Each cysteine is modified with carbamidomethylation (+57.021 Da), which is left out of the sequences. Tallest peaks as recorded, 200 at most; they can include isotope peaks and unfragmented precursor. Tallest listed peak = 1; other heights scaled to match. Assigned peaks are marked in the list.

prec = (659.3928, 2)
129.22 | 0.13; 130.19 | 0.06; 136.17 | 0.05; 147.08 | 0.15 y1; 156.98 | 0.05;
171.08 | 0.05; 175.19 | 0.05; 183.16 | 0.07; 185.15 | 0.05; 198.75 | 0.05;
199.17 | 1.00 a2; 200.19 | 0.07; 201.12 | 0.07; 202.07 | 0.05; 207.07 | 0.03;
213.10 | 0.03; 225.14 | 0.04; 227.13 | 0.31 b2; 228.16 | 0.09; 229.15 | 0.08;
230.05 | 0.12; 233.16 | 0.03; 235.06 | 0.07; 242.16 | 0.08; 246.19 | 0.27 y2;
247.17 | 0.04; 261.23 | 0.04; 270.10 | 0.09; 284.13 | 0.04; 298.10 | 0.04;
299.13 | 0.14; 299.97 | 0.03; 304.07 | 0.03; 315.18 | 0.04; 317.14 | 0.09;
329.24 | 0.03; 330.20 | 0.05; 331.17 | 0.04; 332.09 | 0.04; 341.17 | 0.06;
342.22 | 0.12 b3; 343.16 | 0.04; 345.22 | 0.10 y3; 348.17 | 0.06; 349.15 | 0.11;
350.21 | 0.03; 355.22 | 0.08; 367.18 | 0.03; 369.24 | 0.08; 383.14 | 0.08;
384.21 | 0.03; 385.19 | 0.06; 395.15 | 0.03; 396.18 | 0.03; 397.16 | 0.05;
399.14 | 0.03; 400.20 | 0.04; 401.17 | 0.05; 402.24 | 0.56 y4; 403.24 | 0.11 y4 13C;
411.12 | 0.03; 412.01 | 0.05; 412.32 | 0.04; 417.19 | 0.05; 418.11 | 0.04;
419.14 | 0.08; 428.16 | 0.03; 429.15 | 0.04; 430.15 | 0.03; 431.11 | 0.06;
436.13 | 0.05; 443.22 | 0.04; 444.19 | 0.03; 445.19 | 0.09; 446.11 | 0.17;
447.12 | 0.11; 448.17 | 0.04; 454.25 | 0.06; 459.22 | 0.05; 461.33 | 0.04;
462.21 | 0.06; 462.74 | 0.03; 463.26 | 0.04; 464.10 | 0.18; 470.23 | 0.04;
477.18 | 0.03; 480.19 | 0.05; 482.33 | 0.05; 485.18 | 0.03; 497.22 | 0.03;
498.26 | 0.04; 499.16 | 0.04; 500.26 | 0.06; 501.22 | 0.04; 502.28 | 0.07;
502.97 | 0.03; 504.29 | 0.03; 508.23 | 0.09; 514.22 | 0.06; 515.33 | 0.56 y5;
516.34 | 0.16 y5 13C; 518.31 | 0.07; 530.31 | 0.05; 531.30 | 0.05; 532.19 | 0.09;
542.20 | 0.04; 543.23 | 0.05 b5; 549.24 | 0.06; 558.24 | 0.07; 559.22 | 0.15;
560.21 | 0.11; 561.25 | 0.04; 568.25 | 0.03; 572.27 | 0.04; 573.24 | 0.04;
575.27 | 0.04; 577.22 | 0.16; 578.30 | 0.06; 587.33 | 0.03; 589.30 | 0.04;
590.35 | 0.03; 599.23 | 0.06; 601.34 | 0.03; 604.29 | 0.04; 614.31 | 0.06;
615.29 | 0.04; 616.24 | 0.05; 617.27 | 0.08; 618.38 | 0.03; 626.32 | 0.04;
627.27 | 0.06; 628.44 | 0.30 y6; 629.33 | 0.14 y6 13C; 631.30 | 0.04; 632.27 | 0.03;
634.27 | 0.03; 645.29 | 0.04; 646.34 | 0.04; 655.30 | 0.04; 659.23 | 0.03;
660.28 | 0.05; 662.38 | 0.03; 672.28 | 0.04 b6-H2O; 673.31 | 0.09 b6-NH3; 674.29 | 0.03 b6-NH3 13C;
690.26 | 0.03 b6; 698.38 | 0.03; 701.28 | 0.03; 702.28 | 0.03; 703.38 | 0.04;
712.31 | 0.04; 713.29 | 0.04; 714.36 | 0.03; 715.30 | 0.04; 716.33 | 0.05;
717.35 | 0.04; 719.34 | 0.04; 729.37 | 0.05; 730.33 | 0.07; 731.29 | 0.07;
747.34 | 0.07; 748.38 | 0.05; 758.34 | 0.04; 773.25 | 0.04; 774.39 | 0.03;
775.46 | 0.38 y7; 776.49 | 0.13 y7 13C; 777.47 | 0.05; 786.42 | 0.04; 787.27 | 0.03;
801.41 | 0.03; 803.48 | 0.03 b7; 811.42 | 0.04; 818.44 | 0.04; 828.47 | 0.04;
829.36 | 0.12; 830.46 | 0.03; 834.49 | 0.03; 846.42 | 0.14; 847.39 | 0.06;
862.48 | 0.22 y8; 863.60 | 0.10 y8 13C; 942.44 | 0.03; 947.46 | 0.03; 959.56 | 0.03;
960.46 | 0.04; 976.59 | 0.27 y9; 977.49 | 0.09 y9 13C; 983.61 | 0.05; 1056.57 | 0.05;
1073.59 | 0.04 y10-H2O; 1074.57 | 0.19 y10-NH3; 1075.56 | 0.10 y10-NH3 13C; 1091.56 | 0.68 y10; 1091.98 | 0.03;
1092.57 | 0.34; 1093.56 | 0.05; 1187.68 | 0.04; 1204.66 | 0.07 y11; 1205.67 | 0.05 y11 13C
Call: LLDNSFILGVVK, probability 99%
PTMs: none | Molecular formula: C62H104N14O17 | Cleavages seen: 11 of 11 | Protein: peptidylprolyl isomerase (Tery_2705, Q111D0) | Taxon: Trichodesmium erythraeum | Order not shown by the fragments: none

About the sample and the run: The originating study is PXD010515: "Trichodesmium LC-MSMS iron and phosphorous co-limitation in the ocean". The sample was sourced from Trichodesmium erythraeum IMS101. Trichodesmium erythraeum IMS101 was grown under replete, iron-limited, phosphorus-limited and Fe/P co-limited conditions. Cell lines had been selected under 380 or 750 ppm CO2 for about 7 years. The study compares label-free proteomes across nutrient and CO2 treatments with three biological replicates each. Sample details: strain: IMS101. Proteolysis: trypsin. Analysis was carried out on Orbitrap Fusion. Expect fragment mass errors of up to 0.5 m/z.